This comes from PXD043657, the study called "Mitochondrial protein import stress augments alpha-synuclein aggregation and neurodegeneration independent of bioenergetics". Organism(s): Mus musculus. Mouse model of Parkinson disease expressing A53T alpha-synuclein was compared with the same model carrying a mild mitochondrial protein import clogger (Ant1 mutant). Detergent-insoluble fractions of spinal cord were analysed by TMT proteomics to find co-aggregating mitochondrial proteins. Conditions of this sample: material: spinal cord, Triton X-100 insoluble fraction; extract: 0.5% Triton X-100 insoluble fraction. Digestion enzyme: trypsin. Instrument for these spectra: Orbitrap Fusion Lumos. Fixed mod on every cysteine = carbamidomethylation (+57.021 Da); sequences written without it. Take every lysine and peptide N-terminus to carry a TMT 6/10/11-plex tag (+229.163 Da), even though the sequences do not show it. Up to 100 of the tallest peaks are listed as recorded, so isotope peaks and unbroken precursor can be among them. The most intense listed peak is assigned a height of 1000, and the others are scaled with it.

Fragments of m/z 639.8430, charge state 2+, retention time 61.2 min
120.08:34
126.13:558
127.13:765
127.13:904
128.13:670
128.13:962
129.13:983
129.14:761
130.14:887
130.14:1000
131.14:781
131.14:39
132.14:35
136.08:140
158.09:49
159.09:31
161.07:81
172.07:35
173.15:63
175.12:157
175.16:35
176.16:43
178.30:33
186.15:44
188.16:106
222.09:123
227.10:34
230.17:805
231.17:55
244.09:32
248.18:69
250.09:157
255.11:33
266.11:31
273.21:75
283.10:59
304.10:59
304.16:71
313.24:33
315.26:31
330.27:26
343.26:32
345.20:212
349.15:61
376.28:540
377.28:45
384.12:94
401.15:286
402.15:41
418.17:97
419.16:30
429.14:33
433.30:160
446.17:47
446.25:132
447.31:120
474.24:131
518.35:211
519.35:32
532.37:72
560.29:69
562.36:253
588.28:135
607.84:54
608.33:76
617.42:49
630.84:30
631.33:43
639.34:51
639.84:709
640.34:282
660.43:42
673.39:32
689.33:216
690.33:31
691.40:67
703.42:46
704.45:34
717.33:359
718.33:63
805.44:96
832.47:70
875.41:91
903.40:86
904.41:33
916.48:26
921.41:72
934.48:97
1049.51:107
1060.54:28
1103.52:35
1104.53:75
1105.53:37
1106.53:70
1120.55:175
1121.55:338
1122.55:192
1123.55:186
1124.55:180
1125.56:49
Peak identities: 376.28 [y1 +K], 562.36 [y2 +W], 805.44 [y5 +EGG], 934.48 [y6 +E], 345.20 [b1 +D], 474.24 [b2 +E], 717.33 [b5 +EGG], 903.40 [b6 +W], 916.48 [y6-H2O], 446.25 [a2], 689.33 [a5], 875.41 [a6], 630.84 [precursor-H2O^2], 631.33 [precursor-NH3^2], 639.84 [precursor^2], 244.09 [internal-EGG], 159.09 [imm W], 230.17 [whole tag], 126.13 [tag reporter], 127.13 [tag reporter], 127.13 [tag reporter], 128.13 [tag reporter], 128.13 [tag reporter], 129.13 [tag reporter], 129.14 [tag reporter], 130.14 [tag reporter], 130.14 [tag reporter], 131.14 [tag reporter], 131.14 [tag reporter], 132.14 [tag reporter iso1], 231.17 [whole tag iso1], 377.28 [y1 iso1], 640.34 [precursor^2 iso1], 690.33 [a5 iso1], 718.33 [b5 iso1], 904.41 [b6 iso1]
Peptide call: DEEGGWK [moderate, 80%]
Observed mass: 1277.671 Da